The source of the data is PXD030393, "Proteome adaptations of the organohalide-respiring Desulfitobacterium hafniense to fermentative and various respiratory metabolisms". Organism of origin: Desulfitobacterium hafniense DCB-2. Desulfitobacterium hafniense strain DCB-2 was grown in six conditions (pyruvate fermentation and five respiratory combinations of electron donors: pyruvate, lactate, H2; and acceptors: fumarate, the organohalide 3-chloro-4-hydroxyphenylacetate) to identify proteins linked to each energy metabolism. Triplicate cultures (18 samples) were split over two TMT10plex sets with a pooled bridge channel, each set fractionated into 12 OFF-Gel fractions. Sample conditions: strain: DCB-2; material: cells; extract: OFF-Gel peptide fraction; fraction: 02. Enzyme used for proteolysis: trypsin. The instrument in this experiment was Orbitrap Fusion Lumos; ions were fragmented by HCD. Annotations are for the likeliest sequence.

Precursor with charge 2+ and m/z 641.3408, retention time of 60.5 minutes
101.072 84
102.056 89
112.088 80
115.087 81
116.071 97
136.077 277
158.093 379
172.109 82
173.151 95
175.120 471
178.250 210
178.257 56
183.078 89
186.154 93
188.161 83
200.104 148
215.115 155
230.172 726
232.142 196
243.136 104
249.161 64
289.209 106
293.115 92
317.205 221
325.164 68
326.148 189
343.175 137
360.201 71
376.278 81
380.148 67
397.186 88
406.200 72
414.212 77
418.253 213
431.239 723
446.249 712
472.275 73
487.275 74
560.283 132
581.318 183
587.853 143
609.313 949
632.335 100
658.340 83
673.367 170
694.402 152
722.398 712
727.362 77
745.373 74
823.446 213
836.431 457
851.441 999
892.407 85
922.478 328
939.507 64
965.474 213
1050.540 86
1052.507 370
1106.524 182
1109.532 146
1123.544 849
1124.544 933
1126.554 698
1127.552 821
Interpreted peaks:
175.120 y(1)
232.142 y(2)
360.201 y(3)
431.239 y(4)
560.283 y(5)
673.367 y(6)
836.431 y(7)
965.474 y(8)
317.205 b(1)
446.249 b(2)
609.313 b(3)
722.398 b(4)
851.441 b(5)
922.478 b(6)
1050.540 b(7)
158.093 y(1)-17
215.115 y(2)-17
343.175 y(3)-17
414.212 y(4)-17
289.209 a(1)
418.253 a(2)
581.318 a(3)
694.402 a(4)
823.446 a(5)
632.335 p-18^2
172.109 int. AQ-28
200.104 int. AQ
243.136 int. LE
293.115 int. EY
406.200 int. EYL
101.072 immonium Q
102.056 immonium E
112.088 immonium R-17
136.077 immonium Y
230.172 cleaved tag
What it could be:
1. [TMT6plex]-SEYLEAQGR, probability 0.99
Modifications: a TMT 6/10/11-plex tag on the N-terminus
Calculated monoisotopic mass: 1280.6564 Da
Share of listed intensity explained: 62%
Backbone bonds with an ion: 8 of 8
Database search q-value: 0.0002
From protein: 3'-5' exonuclease DinG (dinG, B8FZZ1)
Location: 838-846
Species: Desulfitobacterium hafniense
Residues whose order the peaks leave open: none